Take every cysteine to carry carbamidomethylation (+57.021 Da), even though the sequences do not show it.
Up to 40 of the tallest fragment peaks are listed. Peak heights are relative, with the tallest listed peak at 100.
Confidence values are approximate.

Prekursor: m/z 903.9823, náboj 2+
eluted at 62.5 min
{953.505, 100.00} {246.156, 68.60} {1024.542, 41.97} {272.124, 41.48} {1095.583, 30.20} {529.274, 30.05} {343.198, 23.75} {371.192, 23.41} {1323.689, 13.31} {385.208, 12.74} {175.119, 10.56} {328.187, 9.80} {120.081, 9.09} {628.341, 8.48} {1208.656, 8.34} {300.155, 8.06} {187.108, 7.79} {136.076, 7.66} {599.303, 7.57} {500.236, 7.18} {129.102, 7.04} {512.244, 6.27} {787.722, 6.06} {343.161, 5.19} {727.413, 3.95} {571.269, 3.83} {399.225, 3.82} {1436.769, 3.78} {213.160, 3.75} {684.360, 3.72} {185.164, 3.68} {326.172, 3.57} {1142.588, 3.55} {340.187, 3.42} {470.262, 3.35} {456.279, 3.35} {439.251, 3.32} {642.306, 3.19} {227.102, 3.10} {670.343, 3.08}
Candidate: VGDVIDLAAPEVVPADAR
ID confidence: confident
Modifications: none
Calculated mass: 1805.9523 Da
Precursor error: -1.3 ppm
Intensity explained: 86%
From protein: Probable cation-transporting ATPase I (ctpI, P9WPS5)
Position in protein: 865-882
Precursor neutral mass: 1805.950 Da
Stretches of unproven order: V1-D3, P10-E11, P14-D16
Interpreted peaks: 129.102 a2, 175.119 y1, 185.164 VI-CO internal, 213.160 VI internal, 227.102 PE internal, 246.156 y2, 272.124 b3, 300.155 DLA internal, 326.172 PEV internal, 328.187 DVI internal, 343.198 a4, 371.192 b4, 385.208 GDVI internal, 512.244 y5-NH3, 529.274 y5, 599.303 b6, 628.341 y6, 727.413 y7, 953.505 y9, 1024.542 y10, 1095.583 y11, 1208.656 y12, 1323.689 y13, 1436.769 y14

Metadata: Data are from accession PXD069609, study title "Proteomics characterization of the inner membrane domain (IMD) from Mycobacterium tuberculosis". Material from Mycobacterium tuberculosis TBR27 was analysed. Recorded for this sample: material: inner membrane domain fraction; medium: Middlebrook 7H9 with OADC. Protein cleavage by trypsin. Instrument = Q Exactive.